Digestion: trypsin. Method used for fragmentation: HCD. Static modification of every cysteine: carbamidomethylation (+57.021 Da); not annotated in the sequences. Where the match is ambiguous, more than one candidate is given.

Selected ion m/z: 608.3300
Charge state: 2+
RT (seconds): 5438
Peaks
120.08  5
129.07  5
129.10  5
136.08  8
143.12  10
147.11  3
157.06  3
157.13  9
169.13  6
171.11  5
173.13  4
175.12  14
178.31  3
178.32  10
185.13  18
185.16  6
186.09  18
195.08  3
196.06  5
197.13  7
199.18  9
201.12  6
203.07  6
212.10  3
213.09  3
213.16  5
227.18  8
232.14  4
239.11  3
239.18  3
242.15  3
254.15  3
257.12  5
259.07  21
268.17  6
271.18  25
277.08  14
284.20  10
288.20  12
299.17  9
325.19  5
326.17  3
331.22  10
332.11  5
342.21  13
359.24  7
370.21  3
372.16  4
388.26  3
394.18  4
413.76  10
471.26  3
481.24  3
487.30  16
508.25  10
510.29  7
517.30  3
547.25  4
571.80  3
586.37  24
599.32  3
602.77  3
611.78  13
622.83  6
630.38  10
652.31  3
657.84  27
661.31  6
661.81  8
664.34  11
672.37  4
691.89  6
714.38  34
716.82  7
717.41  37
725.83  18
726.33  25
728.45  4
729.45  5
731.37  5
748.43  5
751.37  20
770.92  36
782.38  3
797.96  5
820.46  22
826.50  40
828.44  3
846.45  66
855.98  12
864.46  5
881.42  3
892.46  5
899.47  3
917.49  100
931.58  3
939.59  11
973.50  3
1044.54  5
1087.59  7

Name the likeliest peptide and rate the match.
GAGLAEMVQAIR (0.99)

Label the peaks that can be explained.
b2 at 129.07 | y1 at 175.12 | b3 at 186.09 | internal AGL at 242.15 | y2-NH3 at 271.18 | y2 at 288.20 | b4 at 299.17 | y3-NH3 at 342.21 | y3 at 359.24 | b5 at 370.21 | b6-H2O at 481.24 | y4 at 487.30 | y5 at 586.37 | precursor-H2O²⁺ at 599.32 | y6 at 717.41 | y7-H2O at 828.44 | y7 at 846.45 | y8-H2O at 899.47 | y8 at 917.49 | y10 at 1087.59
Probable co-eluting peptide: HTTQRQEPDEVEILSGVFEGR, charge 4, m/z 607.55; its peaks: y2 at 232.14 | b2 at 239.11 | y4 at 508.25 | y6 at 664.34 | y7 at 751.37 | y8 at 864.46 | b7 at 881.42